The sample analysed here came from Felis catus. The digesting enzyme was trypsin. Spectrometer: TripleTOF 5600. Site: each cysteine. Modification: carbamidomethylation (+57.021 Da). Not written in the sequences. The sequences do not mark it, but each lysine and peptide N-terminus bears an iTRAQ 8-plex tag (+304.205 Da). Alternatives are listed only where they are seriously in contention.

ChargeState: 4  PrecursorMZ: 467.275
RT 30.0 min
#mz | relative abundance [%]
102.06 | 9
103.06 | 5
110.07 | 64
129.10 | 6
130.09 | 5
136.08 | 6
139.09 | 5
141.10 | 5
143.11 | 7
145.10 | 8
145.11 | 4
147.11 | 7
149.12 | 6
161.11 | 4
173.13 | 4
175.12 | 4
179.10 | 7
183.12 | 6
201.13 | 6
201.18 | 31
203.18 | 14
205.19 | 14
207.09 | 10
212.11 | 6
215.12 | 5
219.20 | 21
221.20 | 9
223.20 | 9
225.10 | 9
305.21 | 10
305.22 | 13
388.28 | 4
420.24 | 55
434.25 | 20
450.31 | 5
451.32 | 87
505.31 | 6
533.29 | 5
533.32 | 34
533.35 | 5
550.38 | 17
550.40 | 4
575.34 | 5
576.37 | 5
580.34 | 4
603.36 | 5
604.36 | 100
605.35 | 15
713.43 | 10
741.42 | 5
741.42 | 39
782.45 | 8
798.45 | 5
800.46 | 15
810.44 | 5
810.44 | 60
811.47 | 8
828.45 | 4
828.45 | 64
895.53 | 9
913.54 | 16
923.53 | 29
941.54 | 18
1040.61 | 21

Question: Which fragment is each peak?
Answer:
mz,ion
451.32,y(1)
550.38,y(2)
420.24,b(1)
533.32,b(2)
604.36,b(3)
741.42,b(4)
828.45,b(5)
941.54,b(6)
1040.61,b(7)
810.44,b(5)-H2O
923.53,b(6)-H2O
576.37,a(3)
713.43,a(4)
800.46,a(5)
913.54,a(6)
110.07,Imm-H
305.21,cleaved tag

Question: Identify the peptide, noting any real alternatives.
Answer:
1) DIAHSIVFEVK (very high)

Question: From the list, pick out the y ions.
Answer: y1 and y2.